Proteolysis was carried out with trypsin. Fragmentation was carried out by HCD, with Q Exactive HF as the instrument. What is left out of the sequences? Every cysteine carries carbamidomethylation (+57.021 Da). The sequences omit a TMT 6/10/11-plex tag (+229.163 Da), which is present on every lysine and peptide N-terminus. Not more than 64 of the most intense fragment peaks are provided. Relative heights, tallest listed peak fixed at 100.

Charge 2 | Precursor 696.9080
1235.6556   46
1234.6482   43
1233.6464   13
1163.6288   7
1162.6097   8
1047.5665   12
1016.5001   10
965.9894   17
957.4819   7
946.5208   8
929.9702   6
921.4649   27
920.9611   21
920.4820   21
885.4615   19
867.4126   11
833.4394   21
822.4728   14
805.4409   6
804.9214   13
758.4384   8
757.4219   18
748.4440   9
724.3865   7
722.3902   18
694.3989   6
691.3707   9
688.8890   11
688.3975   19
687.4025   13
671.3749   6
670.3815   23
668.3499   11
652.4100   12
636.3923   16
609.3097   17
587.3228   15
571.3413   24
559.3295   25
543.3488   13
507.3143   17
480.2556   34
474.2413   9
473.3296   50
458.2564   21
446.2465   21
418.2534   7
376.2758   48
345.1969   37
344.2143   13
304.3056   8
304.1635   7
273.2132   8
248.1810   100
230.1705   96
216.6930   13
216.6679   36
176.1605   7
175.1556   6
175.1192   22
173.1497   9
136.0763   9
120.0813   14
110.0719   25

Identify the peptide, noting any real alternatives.
NNIWYPK [99%]

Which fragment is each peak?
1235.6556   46 n/a
1234.6482   43 n/a
1233.6464   13 n/a
1163.6288   7 n/a
1162.6097   8 n/a
1047.5665   12 n/a
1016.5001   10 n/a
965.9894   17 n/a
957.4819   7 n/a
946.5208   8 n/a
929.9702   6 n/a
921.4649   27 n/a
920.9611   21 n/a
920.4820   21 b5
885.4615   19 n/a
867.4126   11 n/a
833.4394   21 n/a
822.4728   14 y4
805.4409   6 y4-NH3
804.9214   13 n/a
758.4384   8 n/a
757.4219   18 b4
748.4440   9 n/a
724.3865   7 n/a
722.3902   18 n/a
694.3989   6 n/a
691.3707   9 n/a
688.8890   11 n/a
688.3975   19 parent-NH3 2+
687.4025   13 n/a
671.3749   6 n/a
670.3815   23 n/a
668.3499   11 n/a
652.4100   12 n/a
636.3923   16 y3
609.3097   17 n/a
587.3228   15 n/a
571.3413   24 b3
559.3295   25 n/a
543.3488   13 a3
507.3143   17 n/a
480.2556   34 n/a
474.2413   9 n/a
473.3296   50 y2
458.2564   21 b2
446.2465   21 n/a
418.2534   7 n/a
376.2758   48 y1
345.1969   37 n/a
344.2143   13 b1
304.3056   8 n/a
304.1635   7 n/a
273.2132   8 n/a
248.1810   100 n/a
230.1705   96 whole tag
216.6930   13 n/a
216.6679   36 n/a
176.1605   7 n/a
175.1556   6 n/a
175.1192   22 n/a
173.1497   9 n/a
136.0763   9 immonium Y
120.0813   14 n/a
110.0719   25 n/a